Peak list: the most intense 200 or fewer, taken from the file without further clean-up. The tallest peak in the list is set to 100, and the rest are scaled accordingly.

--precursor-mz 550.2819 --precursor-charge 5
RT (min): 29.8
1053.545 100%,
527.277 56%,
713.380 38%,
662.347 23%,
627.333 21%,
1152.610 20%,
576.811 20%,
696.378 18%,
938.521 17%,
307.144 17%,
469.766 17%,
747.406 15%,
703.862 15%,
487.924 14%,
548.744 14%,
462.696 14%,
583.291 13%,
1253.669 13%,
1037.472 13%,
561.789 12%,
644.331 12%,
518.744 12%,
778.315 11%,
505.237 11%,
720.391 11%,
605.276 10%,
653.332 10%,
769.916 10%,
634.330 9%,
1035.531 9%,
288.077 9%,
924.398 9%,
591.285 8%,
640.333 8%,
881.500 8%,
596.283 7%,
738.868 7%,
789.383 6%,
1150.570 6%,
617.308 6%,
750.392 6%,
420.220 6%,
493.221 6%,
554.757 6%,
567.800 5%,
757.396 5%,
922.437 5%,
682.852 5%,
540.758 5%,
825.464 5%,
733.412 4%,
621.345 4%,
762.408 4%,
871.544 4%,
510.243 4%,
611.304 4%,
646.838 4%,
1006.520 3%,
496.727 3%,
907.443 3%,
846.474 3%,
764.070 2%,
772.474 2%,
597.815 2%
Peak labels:
* 307.144 = y(2)
* 420.220 = y(3)
* 583.291 = y(4)
* 696.378 = y(5)
* 881.500 = y(7)
* 938.521 = y(8)
* 469.766 = y(8)^2
* 1053.545 = y(9)
* 527.277 = y(9)^2
* 1152.610 = y(10)
* 576.811 = y(10)^2
* 1253.669 = y(11)
* 627.333 = y(11)^2
* 713.380 = y(13)^2
* 769.916 = y(14)^2
* 720.391 = y(20)^3
* 605.276 = b(12)^2
* 596.283 = b(12)-H2O^2
* 738.868 = b(15)-H2O^2
* 789.383 = b(16)-H2O^2
Peptide matches: {"TADGDEGGKHQLITATVN[+0.9840]GGKLYIC[+57.0215]K": "90%"}
PTMs: deamidation on N18 and carbamidomethylation on C25
Chemical formula: C117H191N33O41S
Calculated mass: 2746.3596 Da
Precursor error: +4.9 ppm
Matched intensity: 56%
Cleavages seen: 12 of 25
Precursor neutral mass: 2746.373 Da

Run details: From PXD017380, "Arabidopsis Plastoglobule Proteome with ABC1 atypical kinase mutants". Species sampled: Arabidopsis thaliana. Recorded for this sample: strain: Col-0; time: 2.5 weeks growth; medium: soil, 16 hour photoperiod. The enzyme used for digestion was trypsin. Instrument | Q Exactive.